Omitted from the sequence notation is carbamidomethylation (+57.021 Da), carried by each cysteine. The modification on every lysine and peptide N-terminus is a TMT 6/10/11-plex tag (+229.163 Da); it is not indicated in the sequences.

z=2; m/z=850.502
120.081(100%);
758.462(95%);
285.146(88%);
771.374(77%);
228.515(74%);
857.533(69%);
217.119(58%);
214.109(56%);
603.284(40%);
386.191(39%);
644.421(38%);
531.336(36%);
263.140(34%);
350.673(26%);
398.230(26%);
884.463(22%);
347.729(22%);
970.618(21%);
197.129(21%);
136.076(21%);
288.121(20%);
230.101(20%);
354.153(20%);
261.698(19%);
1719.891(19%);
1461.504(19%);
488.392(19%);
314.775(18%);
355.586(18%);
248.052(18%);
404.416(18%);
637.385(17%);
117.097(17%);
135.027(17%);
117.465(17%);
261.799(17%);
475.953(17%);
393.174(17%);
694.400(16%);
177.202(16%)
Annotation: 217.119: y2 +PT | 531.336: b3 +STL | 644.421: b4 +I | 758.462: b5 +N | 857.533: b6 +V | 970.618: b7 +L | 288.121: int(TGE)
Call: STLINVLTGELLPT (80%)
Observed mass: 1698.989 Da

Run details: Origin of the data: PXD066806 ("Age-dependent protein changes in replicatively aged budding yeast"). Material from Saccharomyces cerevisiae was analysed. Conditions of this sample: strain: BY4743 (diploid); material: isolated nuclei. Proteolysis: trypsin. These spectra were measured on Q Exactive.